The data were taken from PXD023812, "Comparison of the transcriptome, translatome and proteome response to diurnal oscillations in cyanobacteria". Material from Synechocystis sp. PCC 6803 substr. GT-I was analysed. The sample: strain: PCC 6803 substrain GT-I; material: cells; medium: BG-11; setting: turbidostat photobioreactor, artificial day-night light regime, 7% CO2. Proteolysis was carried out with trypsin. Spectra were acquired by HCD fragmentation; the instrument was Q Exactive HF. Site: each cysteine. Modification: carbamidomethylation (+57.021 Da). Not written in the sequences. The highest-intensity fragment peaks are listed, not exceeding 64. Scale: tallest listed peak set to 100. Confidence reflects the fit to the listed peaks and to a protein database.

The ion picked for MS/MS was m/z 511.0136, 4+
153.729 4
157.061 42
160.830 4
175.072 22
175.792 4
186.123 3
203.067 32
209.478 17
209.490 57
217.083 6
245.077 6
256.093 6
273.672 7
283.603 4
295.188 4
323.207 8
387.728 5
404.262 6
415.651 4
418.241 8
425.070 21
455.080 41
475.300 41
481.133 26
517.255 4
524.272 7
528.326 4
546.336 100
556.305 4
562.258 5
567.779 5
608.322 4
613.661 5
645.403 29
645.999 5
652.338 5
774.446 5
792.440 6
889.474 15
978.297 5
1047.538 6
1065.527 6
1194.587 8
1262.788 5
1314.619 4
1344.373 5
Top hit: SDTAGIHGAALGTDEVAATRK (very likely, 90%)
Mods: none
Calculated mass: 2040.0236 Da
Bond coverage: 9 of 20
Order not fixed by the main ion series: S1-D2, T3-A4, G5-L11, G12-T13, T19-K21
Peak assignments:
- y3, 404.262
- y4, 475.300
- y5, 546.336
- y5²⁺, 273.672
- y6, 645.403
- y6²⁺, 323.207
- y7, 774.446
- y7²⁺, 387.728
- y8, 889.474
- y10, 1047.538
- y10²⁺, 524.272
- y17³⁺, 556.305
- y19³⁺, 613.661
- b2, 203.067
- y5-H2O, 528.326
- b12-H2O²⁺, 517.255
- b13-H2O²⁺, 567.779
- a2, 175.072
- int(DT), 217.083
- int(DE), 245.077